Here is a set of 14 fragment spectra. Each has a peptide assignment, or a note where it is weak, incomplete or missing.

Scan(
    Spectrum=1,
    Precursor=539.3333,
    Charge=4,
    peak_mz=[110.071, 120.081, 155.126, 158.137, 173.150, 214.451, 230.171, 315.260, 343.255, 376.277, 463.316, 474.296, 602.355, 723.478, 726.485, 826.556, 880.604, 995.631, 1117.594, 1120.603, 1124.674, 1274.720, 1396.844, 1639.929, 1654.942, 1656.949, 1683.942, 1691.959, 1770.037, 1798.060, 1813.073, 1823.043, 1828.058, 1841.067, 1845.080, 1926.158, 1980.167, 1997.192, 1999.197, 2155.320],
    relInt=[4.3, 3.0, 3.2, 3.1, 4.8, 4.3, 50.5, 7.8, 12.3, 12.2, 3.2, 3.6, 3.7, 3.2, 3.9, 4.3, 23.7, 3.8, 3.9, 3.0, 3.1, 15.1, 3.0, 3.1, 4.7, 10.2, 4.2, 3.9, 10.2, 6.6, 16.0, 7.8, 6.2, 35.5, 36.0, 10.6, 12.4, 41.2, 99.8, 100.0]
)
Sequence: [TMT6plex]-IMQAK[TMT6plex]EDFK[TMT6plex]K[TMT6plex] 0.90
Species: Homo sapiens
Fragment annotation: tag ion 230.171, y3 880.604, b7 1274.720, b1 343.255, y1 376.277, a1 315.260, y4 995.631, b3 602.355, b2 474.296, y5 1124.674, imm F 120.081

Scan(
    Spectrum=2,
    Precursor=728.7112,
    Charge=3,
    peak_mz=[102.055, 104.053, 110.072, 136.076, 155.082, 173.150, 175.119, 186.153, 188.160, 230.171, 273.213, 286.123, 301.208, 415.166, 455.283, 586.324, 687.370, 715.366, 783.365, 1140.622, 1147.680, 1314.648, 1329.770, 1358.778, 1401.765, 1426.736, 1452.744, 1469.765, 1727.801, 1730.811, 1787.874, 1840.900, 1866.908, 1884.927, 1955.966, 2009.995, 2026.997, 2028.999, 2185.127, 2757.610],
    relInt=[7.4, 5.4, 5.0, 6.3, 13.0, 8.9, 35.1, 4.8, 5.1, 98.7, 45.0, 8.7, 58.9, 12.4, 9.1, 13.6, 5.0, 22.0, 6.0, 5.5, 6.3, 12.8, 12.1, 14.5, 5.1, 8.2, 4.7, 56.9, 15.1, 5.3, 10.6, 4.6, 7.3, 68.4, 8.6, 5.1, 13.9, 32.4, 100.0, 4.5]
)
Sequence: [TMT6plex]-APGMEPTMK[TMT6plex]TNTYER 0.99
Species: Homo sapiens
Fragment annotation: tag ion 230.171, b1 301.208, y10 1469.765, a1 273.213, y1 175.119, b5 715.366, b4 586.324, internal PGME 415.166, b3 455.283, internal PGM 286.123, imm E 102.055, y14-NH3 1866.908, imm Y 136.076, y6 783.365, y7 1140.622, imm M 104.053, b9 1401.765, b14 2009.995, a5 687.370, y10-NH3 1452.744

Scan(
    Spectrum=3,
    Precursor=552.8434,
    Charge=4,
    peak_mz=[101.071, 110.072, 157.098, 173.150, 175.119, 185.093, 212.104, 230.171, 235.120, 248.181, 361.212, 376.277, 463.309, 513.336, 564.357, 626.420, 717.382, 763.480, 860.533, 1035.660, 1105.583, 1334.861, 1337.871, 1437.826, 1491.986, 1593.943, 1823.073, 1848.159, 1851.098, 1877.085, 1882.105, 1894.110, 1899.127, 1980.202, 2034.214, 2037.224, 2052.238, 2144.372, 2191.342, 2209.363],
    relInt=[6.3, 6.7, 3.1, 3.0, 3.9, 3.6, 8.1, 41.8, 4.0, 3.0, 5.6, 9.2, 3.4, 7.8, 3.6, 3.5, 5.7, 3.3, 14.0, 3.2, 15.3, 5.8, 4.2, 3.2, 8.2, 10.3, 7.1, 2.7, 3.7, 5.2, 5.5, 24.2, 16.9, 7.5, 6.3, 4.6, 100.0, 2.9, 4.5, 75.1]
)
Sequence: [TMT6plex]-MLQDK[TMT6plex]VNK[TMT6plex]TSK[TMT6plex] 0.90
Species: Homo sapiens
Fragment annotation: tag ion 230.171, y1 376.277, y7 1491.986, imm Q 101.071, b4 717.382, b1 361.212, y3 564.357, y2 463.309, y5 1035.660, y10 1848.159

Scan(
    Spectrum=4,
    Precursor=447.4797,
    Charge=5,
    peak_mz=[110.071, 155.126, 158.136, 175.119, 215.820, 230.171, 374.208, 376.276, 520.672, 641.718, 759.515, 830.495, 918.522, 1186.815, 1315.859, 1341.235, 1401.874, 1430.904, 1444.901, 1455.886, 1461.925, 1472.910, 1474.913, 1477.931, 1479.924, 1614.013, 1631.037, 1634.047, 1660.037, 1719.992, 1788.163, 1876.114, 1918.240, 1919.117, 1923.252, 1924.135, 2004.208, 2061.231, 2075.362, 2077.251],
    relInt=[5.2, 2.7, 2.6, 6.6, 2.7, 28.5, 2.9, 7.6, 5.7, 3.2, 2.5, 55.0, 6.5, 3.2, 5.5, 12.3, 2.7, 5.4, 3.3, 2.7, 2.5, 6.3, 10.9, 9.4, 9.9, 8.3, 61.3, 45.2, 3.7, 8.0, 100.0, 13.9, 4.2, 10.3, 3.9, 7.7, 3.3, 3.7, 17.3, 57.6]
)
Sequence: [TMT6plex]-SK[TMT6plex]GQVK[TMT6plex]EEGINK[TMT6plex] 0.90
Species: Homo sapiens
Fragment annotation: tag ion 230.171, y1 376.276, y6 918.522, b6 1315.859, b7 1444.901

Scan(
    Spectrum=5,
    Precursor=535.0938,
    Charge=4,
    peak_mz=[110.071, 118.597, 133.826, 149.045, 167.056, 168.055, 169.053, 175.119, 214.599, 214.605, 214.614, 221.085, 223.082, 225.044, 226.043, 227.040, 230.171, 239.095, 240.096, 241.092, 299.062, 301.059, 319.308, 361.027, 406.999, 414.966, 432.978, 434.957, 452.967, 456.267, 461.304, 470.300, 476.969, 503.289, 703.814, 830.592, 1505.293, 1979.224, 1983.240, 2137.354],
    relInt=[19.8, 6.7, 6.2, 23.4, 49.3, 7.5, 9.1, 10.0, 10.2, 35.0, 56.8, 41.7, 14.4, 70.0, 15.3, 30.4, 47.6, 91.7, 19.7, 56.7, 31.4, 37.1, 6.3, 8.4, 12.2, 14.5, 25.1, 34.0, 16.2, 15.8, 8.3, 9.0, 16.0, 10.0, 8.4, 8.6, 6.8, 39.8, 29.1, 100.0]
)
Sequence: [TMT6plex]-PEPAK[TMT6plex]SAPAPK[TMT6plex]K[TMT6plex] 0.60; else something unlisted 0.40
Fragment annotation: parent 2137.354, tag ion 230.171, b2 456.267, y3 830.592

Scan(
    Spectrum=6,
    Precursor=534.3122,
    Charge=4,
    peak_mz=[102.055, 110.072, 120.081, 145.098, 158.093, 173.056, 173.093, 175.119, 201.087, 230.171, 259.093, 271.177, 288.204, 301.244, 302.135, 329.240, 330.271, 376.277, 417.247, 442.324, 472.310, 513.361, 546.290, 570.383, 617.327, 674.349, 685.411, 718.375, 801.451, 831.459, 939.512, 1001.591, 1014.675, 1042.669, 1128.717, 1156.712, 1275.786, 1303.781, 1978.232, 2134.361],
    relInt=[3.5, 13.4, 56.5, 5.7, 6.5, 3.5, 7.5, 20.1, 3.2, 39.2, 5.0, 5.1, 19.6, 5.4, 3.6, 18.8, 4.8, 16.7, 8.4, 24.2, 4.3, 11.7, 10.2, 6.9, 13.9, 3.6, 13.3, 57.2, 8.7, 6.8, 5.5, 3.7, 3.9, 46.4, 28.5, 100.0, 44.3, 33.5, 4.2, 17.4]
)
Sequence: [TMT6plex]-VLAGDK[TMT6plex]NFITAEELR 0.99
Species: Homo sapiens
Fragment annotation: b7 1156.712, y6 718.375, imm F 120.081, b6 1042.669, a8 1275.786, tag ion 230.171, b8 1303.781, a7 1128.717, b2 442.324, y1 175.119, y2 288.204, b1 329.240, y5 617.327, b5 685.411, b3 513.361, y4 546.290, y3 417.247, internal TA 173.093, b4 570.383, y7 831.459, y1-NH3 158.093, internal TA-CO 145.098, a1 301.244, y2-NH3 271.177, internal EE 259.093, internal K[TMT6plex]N 472.310, a6 1014.675, internal TAE 302.135, internal GD 173.056, imm E 102.055, internal AE 201.087

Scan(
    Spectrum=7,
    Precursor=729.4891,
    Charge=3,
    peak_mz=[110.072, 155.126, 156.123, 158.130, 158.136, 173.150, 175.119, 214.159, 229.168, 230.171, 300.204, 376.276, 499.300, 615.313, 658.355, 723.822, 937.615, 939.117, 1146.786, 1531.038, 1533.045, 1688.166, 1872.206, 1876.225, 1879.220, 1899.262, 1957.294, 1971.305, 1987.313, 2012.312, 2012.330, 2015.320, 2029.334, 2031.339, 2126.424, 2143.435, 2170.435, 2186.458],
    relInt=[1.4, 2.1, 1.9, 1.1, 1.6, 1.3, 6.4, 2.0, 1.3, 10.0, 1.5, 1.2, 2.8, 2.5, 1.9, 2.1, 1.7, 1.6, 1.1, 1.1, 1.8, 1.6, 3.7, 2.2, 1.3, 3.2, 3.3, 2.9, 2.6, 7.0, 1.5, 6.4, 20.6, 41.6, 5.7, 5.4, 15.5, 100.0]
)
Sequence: [TMT6plex]-TK[TMT6plex]K[TMT6plex]TLAK[TMT6plex]PNIR 0.90
Species: Homo sapiens
Fragment annotation: parent 2186.458, tag ion 230.171, y1 175.119, b9 1899.262, y4 499.300, parent-NH3+++ 723.822, b7 1688.166, b10 2012.330, b4 1146.786

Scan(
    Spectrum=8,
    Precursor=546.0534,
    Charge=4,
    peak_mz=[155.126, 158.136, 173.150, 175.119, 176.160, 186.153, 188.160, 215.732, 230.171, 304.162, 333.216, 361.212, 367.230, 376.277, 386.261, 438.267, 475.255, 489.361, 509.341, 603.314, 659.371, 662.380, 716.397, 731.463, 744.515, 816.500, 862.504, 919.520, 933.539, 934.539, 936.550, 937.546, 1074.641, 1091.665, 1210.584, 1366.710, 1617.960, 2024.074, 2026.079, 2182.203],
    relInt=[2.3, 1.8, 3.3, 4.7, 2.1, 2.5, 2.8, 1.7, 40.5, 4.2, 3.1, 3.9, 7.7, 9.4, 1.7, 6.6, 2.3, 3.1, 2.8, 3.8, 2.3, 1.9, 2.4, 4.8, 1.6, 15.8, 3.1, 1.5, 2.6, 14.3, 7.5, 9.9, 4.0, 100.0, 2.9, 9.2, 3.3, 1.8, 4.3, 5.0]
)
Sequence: [TMT6plex]-NK[TMT6plex]DPK[TMT6plex]FAEMEER 0.90
Species: Homo sapiens
Fragment annotation: tag ion 230.171, b3 816.500, y1 175.119, y2 304.162, b8 1617.960

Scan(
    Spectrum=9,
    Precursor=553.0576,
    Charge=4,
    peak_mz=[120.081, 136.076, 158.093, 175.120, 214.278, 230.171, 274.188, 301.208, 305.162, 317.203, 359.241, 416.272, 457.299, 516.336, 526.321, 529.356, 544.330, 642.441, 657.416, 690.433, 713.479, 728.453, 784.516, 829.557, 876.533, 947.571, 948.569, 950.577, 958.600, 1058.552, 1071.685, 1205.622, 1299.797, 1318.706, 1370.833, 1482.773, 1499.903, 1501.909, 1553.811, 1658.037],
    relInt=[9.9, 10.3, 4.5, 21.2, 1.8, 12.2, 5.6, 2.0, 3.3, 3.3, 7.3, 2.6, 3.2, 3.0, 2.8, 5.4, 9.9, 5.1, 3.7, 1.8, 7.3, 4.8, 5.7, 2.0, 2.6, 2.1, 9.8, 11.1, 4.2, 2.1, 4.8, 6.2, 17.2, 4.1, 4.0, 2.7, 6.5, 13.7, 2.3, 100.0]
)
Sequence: [TMT6plex]-AVGSIAYLFFTNRHEVR 0.99
Species: Homo sapiens
Fragment annotation: y1 175.120, tag ion 230.171, imm Y 136.076, imm F 120.081, b4 544.330, y9 1205.622, y2 274.188, b6 728.453, y1-NH3 158.093, y10 1318.706, b5 657.416, b3 457.299, a4 516.336, b4-H2O 526.321, y8 1058.552, b1 301.208

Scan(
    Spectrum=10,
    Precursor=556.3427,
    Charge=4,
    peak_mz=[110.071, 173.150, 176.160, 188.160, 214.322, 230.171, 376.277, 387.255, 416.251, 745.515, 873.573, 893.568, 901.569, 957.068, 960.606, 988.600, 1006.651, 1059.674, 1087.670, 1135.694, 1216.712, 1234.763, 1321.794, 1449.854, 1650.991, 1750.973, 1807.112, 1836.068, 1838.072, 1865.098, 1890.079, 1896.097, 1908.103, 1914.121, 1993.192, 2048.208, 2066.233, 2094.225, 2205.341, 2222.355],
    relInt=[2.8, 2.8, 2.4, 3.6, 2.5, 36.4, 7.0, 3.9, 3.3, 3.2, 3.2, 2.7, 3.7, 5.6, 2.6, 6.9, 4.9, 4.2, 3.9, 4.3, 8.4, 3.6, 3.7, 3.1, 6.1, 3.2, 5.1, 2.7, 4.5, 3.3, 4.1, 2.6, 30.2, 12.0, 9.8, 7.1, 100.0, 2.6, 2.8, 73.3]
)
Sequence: [TMT6plex]-WK[TMT6plex]QSVELC[Carbamidomethyl]K[TMT6plex]K[TMT6plex] 0.99
Species: Homo sapiens
Fragment annotation: parent 2222.355, tag ion 230.171, b6 1216.712, y1 376.277, b4 988.600, y9 1807.112, y4 1006.651, y5 1135.694, a5 1059.674, b2++ 387.255, b5 1087.670, b3 901.569, y7 1321.794, y6 1234.763, b1 416.251, a2 745.515, a3 873.573, y8 1449.854, y3 893.568, a4 960.606

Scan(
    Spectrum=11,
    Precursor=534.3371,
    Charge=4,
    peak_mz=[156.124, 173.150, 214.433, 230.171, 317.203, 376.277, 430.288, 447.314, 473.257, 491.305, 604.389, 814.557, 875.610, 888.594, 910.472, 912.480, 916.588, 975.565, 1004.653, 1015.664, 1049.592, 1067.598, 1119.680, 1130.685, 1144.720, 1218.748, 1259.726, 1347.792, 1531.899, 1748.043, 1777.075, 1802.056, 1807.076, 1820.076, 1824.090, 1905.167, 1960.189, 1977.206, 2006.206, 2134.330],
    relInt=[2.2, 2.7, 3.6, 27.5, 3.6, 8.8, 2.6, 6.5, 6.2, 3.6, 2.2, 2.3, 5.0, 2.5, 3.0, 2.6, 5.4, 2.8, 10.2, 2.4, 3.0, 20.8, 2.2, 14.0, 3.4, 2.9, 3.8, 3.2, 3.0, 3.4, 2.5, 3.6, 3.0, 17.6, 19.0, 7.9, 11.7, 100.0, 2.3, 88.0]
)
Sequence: [TMT6plex]-SIK[TMT6plex]EVDEAK[TMT6plex]AK[TMT6plex] 0.99
Species: Homo sapiens
Fragment annotation: parent 2134.330, tag ion 230.171, b6 1130.685, y5 1004.653, y1 376.277, y2 447.314, b4 916.588, y4 875.610, b7 1259.726, b1 317.203, y8 1347.792, y7 1218.748, b2 430.288, a4 888.594, b5 1015.664, y6 1119.680

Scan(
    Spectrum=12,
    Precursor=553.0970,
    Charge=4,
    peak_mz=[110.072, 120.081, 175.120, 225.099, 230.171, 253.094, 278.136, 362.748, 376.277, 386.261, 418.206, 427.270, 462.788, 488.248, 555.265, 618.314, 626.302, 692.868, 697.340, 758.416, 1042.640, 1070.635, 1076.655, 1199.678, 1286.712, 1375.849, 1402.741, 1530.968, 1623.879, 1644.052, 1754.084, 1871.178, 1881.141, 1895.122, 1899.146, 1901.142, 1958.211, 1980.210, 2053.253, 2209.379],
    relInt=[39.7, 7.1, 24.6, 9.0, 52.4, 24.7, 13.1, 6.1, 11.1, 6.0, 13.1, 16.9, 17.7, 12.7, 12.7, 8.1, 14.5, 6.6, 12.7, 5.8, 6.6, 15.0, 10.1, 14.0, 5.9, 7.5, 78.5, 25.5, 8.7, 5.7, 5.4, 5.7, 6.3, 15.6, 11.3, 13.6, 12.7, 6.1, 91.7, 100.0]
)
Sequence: [TMT6plex]-VNK[TMT6plex]STGK[TMT6plex]SASSVK[TMT6plex] 0.60; else something unlisted 0.40
Fragment annotation: parent 2209.379, tag ion 230.171, y1 376.277, y12 1881.141

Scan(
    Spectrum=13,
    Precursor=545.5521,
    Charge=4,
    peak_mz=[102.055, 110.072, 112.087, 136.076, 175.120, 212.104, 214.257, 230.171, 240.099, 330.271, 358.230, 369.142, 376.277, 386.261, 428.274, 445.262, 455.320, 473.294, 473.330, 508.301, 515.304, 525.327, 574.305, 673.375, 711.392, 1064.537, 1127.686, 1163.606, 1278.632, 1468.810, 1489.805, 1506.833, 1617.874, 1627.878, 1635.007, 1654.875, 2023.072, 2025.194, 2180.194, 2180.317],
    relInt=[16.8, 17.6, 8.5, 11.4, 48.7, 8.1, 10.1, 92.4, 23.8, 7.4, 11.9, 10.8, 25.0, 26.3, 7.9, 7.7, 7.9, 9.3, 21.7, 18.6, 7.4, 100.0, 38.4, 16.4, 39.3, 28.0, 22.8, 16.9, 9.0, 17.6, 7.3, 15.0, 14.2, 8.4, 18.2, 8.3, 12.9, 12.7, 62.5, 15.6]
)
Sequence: [TMT6plex]-QSEVPK[TMT6plex]PEDGEPPRR 0.99
Species: Homo sapiens
Fragment annotation: y4 525.327, tag ion 230.171, y1 175.120, y6 711.392, b3 574.305, b6 1127.686, y4-NH3 508.301, b9 1468.810, imm E 102.055, b4 673.375, y11 1506.833, b1 358.230, imm R-NH3 112.087, b11 1654.875, internal PK[TMT6plex] 455.320, y3 428.274, b2 445.262, y11-NH3 1489.805

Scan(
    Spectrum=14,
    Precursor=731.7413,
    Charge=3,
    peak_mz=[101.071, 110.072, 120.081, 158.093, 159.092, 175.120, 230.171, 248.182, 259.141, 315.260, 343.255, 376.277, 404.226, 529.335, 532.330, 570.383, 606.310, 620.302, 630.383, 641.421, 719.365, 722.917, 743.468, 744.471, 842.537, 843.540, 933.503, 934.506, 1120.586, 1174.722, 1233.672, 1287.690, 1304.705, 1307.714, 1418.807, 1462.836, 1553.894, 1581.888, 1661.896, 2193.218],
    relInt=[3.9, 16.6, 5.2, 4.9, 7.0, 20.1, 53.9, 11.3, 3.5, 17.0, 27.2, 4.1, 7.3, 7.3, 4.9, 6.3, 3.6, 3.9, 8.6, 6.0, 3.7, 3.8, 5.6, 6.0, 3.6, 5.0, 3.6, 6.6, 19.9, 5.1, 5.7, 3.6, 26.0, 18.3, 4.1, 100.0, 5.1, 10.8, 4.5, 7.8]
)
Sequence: [TMT6plex]-FDNIQGDAVK[TMT6plex]DLMLR 0.90
Species: Homo sapiens
Fragment annotation: tag ion 230.171, y1 175.120, parent 2193.218, imm F 120.081, y8 1174.722, y1-NH3 158.093, y4 532.330, b11 1661.896, imm Q 101.071, b3 606.310

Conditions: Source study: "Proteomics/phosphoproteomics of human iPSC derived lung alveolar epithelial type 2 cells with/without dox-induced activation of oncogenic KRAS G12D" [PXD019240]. The sample is from Homo sapiens. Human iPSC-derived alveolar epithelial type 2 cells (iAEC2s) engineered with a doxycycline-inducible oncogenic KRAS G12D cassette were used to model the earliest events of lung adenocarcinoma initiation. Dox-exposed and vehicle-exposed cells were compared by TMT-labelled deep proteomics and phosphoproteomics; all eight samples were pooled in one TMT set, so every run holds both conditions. Digested with trypsin. Note that the instrument was Q Exactive HF-X. The peak lists were processed by MaxQuant, which moves fragments of known charge to their 1+ m/z.